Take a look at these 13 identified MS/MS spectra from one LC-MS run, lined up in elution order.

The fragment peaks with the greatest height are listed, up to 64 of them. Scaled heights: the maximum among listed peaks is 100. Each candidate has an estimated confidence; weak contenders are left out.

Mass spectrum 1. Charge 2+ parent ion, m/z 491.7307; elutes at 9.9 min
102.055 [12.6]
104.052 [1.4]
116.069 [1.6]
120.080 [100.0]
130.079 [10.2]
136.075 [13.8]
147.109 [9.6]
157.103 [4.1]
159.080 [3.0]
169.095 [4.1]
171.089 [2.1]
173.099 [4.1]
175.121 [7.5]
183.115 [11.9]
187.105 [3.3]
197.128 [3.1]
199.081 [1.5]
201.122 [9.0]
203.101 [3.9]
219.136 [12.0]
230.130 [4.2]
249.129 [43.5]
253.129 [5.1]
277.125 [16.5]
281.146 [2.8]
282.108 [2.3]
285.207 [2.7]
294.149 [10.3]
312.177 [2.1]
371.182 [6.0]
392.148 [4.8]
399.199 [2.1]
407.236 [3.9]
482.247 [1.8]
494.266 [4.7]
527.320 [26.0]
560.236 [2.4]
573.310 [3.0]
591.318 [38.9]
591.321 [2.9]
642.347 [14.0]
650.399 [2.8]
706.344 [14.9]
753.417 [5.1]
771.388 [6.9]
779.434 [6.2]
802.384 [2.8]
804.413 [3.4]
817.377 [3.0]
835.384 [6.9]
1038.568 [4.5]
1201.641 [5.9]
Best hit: FEDPSLM[+15.9949]K, 0.99
Matched intensity: 60%; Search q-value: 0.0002
Assigned peaks:
294.149  y2
407.236  y3
494.266  y4
591.318  y5
706.344  y6
835.384  y7
392.148  b3
277.125  y2-NH3
527.320  y5-CH4SO
573.310  y5-H2O
642.347  y6-CH4SO
771.388  y7-CH4SO
817.377  y7-H2O
183.115  internal SL-H2O
201.122  internal SL
102.055  immonium E
104.052  immonium M
120.080  immonium F

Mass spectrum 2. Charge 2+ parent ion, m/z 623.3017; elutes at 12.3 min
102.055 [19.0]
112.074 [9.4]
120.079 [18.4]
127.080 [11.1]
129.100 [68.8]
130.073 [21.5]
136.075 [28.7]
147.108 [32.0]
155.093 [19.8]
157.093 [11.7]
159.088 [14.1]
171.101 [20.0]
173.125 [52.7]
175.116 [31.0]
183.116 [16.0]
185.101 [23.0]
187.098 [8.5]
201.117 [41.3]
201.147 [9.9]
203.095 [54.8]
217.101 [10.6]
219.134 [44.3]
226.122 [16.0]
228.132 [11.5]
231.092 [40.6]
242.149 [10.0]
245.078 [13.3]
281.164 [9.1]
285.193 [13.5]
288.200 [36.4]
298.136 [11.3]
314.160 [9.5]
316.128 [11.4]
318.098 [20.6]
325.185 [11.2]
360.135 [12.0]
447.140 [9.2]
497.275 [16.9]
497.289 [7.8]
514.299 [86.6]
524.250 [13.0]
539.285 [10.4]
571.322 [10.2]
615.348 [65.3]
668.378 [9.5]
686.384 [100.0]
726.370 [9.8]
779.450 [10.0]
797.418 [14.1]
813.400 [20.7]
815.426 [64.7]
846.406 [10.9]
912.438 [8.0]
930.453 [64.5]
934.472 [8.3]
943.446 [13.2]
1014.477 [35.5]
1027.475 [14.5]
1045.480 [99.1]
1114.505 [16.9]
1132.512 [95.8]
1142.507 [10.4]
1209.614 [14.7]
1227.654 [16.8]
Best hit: LSDDEATPELR, 0.99
Matched intensity: 44%; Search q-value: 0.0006
Assigned peaks:
288.200  y2
514.299  y4
615.348  y5
686.384  y6
815.426  y7
930.453  y8
1045.480  y9
1132.512  y10
497.275  y4-NH3
668.378  y6-H2O
797.418  y7-H2O
912.438  y8-H2O
1027.475  y9-H2O
1114.505  y10-H2O
245.078  internal DE
102.055  immonium E

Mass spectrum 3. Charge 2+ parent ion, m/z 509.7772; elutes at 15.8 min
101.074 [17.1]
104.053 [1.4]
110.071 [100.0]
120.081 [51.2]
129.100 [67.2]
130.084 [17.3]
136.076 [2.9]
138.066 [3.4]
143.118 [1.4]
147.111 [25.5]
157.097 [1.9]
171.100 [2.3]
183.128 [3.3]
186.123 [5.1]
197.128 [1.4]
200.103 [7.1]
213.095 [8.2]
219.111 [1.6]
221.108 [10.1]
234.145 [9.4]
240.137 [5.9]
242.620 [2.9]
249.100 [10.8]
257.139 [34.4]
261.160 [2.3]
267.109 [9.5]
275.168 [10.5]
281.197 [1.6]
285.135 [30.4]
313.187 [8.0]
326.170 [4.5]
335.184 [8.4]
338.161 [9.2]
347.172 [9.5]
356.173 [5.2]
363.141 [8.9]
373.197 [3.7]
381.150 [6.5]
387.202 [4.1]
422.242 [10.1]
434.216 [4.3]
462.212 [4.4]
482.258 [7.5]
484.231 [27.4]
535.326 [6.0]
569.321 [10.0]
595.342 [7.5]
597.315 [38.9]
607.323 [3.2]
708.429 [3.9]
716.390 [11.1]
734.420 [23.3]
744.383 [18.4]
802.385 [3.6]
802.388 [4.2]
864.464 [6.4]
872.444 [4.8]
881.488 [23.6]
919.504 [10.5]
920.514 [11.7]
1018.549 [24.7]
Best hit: HFAQLFQK, 0.99
Matched intensity: 67%; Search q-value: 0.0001
Assigned peaks:
147.111  y1
275.168  y2
422.242  y3
535.326  y4
734.420  y6
881.488  y7
285.135  b2
356.173  b3
484.231  b4
242.620  b4 2+
597.315  b5
744.383  b6
872.444  b7
130.084  y1-NH3
864.464  y7-NH3
338.161  b3-H2O
257.139  a2
569.321  a5
716.390  a6
1018.549  prec
200.103  internal AQ
219.111  internal FA
261.160  internal LF
313.187  internal AQL
347.172  internal FAQ
110.071  immonium H
120.081  immonium F
Another precursor seems to contribute: EHNVKPDILFTSK (3+, m/z 509.94): y2 234.145, b2 267.109, b3 381.150, y4 482.258, y5 595.342, y6 708.429, y8 920.514

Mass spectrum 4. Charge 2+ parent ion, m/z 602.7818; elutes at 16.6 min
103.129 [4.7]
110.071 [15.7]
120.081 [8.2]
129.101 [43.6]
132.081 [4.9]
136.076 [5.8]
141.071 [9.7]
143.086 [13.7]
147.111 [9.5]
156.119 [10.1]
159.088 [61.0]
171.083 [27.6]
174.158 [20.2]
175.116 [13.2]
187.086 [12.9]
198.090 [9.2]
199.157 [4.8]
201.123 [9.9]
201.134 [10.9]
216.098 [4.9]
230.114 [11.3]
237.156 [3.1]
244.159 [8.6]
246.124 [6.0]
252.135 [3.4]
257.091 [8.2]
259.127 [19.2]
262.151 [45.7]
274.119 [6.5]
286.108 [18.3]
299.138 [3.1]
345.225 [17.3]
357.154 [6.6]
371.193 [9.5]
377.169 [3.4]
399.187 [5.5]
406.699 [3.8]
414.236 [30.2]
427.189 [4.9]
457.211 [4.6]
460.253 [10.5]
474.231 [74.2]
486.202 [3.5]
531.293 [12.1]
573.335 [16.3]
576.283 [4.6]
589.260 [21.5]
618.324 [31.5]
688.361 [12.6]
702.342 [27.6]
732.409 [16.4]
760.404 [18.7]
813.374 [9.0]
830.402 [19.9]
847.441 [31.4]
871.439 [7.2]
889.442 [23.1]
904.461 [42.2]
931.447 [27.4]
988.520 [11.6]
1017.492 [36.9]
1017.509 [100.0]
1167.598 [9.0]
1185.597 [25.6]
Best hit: WSTQIDPDSR, 0.99
Matched intensity: 23%; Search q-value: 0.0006
Assigned peaks:
262.151  y2
474.231  y4
589.260  y5
702.342  y6
830.402  y7
931.447  y8
274.119  b2
813.374  y7-NH3
406.699  y7-H2O 2+
357.154  b3-H2O
486.202  b4-NH3
246.124  a2

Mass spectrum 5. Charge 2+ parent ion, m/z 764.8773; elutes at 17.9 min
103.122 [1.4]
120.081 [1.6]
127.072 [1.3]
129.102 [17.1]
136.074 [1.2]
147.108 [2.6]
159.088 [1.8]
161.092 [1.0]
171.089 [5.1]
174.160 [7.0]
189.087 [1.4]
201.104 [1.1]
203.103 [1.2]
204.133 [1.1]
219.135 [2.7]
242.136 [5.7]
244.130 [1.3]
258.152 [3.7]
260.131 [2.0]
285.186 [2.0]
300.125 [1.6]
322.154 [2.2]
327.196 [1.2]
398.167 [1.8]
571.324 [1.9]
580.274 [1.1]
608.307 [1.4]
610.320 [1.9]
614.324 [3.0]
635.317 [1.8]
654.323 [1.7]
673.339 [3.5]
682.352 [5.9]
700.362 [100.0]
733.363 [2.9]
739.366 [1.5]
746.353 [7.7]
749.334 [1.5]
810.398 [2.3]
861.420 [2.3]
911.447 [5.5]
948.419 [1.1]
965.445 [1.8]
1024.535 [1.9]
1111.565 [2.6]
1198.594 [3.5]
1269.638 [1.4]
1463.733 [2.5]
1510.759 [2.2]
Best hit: TSAASSITAETQFSK, 0.90
Matched intensity: 19%; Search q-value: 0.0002
Assigned peaks:
610.320  y5
739.366  y6
810.398  y7
911.447  y8
1024.535  y9
1111.565  y10
1198.594  y11
1269.638  y12
635.317  y12 2+
189.087  b2
129.102  y1-H2O
161.092  a2
120.081  immonium F

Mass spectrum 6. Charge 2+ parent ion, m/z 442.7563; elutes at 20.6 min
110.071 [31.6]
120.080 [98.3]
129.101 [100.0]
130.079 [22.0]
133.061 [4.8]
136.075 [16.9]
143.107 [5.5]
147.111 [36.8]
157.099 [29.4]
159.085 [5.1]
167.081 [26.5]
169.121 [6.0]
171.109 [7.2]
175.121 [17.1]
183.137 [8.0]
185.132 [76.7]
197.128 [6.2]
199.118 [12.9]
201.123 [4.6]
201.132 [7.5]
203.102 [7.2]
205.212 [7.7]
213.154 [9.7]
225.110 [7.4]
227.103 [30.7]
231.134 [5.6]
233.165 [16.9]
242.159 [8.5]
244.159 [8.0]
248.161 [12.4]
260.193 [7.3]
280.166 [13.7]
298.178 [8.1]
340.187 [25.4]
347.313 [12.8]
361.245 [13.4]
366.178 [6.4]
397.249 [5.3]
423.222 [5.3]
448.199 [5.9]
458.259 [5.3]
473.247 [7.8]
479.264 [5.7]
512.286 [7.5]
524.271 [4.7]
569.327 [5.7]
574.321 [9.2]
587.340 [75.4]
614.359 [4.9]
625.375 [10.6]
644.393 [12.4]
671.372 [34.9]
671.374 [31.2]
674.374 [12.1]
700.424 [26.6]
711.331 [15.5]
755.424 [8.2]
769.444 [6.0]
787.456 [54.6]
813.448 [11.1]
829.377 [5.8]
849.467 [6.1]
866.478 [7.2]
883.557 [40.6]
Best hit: PSLPELTK, 0.99
Matched intensity: 39%; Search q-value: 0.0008
Assigned peaks:
147.111  y1
248.161  y2
361.245  y3
587.340  y5
700.424  y6
787.456  y7
298.178  b3
524.271  b5
129.101  y1-H2O
231.134  y2-NH3
569.327  y5-H2O
769.444  y7-H2O
167.081  b2-H2O
280.166  b3-H2O
157.099  a2
340.187  internal LPE

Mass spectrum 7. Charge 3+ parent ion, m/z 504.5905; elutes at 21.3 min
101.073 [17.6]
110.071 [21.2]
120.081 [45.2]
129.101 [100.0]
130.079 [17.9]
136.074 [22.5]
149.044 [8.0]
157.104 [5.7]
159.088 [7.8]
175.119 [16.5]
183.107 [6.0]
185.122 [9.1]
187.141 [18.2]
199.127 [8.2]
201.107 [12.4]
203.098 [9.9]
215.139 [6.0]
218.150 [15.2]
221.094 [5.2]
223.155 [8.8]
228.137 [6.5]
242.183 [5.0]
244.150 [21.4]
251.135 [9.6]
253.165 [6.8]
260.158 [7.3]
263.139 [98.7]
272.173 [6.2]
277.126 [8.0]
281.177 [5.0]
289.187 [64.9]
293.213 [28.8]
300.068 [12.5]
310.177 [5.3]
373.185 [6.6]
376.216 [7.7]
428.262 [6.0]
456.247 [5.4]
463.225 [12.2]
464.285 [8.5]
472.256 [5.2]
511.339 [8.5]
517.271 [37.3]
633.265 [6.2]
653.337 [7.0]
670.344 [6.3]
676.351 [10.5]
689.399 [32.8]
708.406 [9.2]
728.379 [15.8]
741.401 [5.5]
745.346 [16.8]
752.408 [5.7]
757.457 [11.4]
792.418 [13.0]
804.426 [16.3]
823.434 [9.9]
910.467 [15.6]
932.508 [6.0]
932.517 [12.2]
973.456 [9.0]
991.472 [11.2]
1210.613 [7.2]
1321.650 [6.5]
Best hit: TAEFMKDPQFVAK, 0.99
Matched intensity: 26%; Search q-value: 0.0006
Assigned peaks:
218.150  y2
464.285  y4
689.399  y6
804.426  y7
932.517  y8
1210.613  y10
670.344  y11 2+
129.101  y1-H2O
1321.650  y11-H2O
120.081  immonium F

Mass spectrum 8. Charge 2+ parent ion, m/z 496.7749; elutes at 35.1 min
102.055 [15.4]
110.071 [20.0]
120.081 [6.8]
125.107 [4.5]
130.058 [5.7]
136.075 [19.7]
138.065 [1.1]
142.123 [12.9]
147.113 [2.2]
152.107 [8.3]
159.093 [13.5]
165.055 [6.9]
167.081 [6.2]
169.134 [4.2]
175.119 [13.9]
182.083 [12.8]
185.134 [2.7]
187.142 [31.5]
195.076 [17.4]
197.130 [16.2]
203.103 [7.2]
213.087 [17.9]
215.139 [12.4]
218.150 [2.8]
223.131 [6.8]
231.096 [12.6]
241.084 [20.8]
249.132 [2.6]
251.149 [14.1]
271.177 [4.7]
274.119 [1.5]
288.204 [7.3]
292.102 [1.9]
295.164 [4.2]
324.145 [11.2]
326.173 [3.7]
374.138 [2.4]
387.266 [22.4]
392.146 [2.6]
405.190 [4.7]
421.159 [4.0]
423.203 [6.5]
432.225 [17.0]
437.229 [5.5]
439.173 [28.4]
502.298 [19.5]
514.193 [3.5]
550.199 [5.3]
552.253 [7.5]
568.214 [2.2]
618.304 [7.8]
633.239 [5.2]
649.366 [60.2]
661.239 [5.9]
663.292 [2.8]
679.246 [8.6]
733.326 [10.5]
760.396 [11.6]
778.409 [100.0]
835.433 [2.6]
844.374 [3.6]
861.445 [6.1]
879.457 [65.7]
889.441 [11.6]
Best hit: LTEFDVIR, 0.99
Matched intensity: 53%; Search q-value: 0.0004
Assigned peaks:
175.119  y1
288.204  y2
502.298  y4
649.366  y5
778.409  y6
879.457  y7
215.139  b2
271.177  y2-NH3
760.396  y6-H2O
861.445  y7-H2O
197.130  b2-H2O
326.173  b3-H2O
187.142  a2
203.103  internal TE-CO
213.087  internal TE-H2O
231.096  internal TE
392.146  internal EFD
102.055  immonium E
120.081  immonium F

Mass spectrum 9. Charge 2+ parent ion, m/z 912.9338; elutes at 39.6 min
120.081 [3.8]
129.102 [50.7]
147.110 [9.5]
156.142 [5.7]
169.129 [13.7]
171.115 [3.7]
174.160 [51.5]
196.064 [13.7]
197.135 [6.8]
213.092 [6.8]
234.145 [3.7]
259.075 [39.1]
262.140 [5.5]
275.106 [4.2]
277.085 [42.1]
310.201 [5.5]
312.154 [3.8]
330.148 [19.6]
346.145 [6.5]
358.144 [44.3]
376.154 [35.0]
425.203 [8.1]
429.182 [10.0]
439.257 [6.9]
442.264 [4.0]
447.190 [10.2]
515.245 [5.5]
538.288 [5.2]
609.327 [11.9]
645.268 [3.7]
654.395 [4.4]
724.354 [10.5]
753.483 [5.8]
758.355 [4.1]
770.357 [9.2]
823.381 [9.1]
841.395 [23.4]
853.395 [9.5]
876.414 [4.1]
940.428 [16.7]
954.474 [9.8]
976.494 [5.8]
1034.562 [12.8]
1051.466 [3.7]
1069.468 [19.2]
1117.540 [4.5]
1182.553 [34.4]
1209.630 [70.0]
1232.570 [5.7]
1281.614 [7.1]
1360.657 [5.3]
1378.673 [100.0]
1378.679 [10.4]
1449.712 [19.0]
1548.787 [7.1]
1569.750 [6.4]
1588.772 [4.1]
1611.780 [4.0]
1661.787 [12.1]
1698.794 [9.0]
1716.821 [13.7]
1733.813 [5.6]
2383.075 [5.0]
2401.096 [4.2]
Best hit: EM[+15.9949]VAPVLESEDALYDK, 0.99
Matched intensity: 55%; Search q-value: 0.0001
Assigned peaks:
262.140  y2
425.203  y3
538.288  y4
609.327  y5
724.354  y6
853.395  y7
940.428  y8
1069.468  y9
1182.553  y10
1281.614  y11
1378.673  y12
1449.712  y13
1548.787  y14
277.085  b2
376.154  b3
447.190  b4
129.102  y1-H2O
1051.466  y9-H2O
1360.657  y12-H2O
259.075  b2-H2O
312.154  b3-CH4SO
358.144  b3-H2O
429.182  b4-H2O
439.257  internal PVLE

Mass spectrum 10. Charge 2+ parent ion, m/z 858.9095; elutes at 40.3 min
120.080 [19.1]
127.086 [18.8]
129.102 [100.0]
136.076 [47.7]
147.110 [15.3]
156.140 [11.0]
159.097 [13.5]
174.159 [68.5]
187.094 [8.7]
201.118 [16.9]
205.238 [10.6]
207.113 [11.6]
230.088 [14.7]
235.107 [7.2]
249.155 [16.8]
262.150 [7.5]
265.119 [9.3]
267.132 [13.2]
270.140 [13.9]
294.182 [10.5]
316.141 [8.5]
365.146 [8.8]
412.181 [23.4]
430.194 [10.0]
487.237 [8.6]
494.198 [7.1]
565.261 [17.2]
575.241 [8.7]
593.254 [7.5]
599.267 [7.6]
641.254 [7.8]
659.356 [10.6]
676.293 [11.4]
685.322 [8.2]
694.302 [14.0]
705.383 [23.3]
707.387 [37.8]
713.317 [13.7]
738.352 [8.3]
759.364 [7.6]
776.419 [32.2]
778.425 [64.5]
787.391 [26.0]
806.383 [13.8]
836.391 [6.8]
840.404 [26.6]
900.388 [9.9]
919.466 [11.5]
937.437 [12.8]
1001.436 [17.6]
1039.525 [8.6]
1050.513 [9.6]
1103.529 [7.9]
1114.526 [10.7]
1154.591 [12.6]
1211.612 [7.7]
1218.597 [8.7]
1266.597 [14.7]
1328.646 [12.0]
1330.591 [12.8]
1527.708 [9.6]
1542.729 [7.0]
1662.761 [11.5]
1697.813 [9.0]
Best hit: SLSVSELTTQM[+15.9949]FDSR, 0.90
Matched intensity: 14%; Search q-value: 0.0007
Assigned peaks:
262.150  y2
900.388  y7
1001.436  y8
1114.526  y9
1330.591  y11
1542.729  b14
836.391  y7-CH4SO
937.437  y8-CH4SO
1266.597  y11-CH4SO
806.383  y14-H2O 2+
270.140  b3-H2O
120.080  immonium F

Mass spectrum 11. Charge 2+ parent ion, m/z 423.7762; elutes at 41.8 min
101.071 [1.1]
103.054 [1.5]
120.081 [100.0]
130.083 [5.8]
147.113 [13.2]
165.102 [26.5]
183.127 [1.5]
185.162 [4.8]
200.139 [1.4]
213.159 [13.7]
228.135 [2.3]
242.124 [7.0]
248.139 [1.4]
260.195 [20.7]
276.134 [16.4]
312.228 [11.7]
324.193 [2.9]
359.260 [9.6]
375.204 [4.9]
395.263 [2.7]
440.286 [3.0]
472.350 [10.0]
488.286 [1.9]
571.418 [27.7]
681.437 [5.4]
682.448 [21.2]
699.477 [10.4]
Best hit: FQVLVLK, 0.99
Matched intensity: 79%; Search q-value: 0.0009
Assigned peaks:
147.113  y1
260.195  y2
472.350  y4
571.418  y5
699.477  y6
276.134  b2
375.204  b3
488.286  b4
682.448  y6-NH3
248.139  a2
200.139  internal QV-CO
213.159  internal VL
228.135  internal QV
312.228  internal VLV
440.286  internal QVLV
101.071  immonium Q
120.081  immonium F

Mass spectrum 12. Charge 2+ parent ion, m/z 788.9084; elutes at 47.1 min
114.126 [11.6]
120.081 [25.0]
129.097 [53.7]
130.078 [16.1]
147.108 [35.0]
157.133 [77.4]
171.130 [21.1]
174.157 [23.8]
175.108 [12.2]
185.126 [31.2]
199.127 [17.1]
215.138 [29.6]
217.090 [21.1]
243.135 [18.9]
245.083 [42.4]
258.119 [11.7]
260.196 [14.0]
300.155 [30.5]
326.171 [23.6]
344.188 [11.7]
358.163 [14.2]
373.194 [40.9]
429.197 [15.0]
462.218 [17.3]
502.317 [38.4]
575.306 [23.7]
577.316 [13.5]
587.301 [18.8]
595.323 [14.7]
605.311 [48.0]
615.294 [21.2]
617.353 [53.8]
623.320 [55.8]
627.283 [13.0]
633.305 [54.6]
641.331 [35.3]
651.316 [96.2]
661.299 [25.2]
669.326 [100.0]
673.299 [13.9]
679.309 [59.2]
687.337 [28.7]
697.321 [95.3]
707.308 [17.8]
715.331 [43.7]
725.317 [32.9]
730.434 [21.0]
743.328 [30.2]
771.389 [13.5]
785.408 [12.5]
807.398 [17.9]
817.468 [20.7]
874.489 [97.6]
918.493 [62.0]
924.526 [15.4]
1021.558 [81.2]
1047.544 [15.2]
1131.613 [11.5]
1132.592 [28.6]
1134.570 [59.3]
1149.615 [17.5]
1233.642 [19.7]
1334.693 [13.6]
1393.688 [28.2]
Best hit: ELTVSEPFVIGEEK, 0.99
Matched intensity: 15%; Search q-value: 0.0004
Assigned peaks:
462.218  y4
575.306  y5
918.493  y8
1047.544  y9
1134.570  y10
1233.642  y11
1334.693  y12
243.135  b2
344.188  b3
326.171  b3-H2O
215.138  a2
120.081  immonium F

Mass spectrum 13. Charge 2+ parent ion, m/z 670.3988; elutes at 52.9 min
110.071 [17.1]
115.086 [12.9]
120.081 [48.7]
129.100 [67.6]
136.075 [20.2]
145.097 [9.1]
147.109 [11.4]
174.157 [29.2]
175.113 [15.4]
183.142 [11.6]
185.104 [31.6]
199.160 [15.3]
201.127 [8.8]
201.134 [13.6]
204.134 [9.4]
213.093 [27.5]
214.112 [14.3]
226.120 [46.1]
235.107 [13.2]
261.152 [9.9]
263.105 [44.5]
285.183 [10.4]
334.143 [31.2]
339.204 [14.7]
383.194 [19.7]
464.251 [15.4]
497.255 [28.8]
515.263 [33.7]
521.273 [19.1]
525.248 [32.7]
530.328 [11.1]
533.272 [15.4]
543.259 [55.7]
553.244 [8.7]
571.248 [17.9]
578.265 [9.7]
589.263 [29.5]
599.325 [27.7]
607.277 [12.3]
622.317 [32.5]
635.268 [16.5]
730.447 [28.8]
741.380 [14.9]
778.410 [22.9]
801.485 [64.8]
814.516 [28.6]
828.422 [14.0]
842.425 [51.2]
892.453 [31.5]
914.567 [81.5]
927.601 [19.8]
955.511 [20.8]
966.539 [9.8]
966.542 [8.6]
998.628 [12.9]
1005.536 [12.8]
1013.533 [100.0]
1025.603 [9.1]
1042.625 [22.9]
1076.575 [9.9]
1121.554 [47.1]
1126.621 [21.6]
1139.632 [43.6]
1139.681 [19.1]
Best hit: LSPQLATVLLER, 0.99
Matched intensity: 15%; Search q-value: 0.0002
Assigned peaks:
530.328  y4
730.447  y6
801.485  y7
914.567  y8
1042.625  y9
1139.681  y10
201.127  b2
1025.603  y9-NH3

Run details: Digestion protease: trypsin.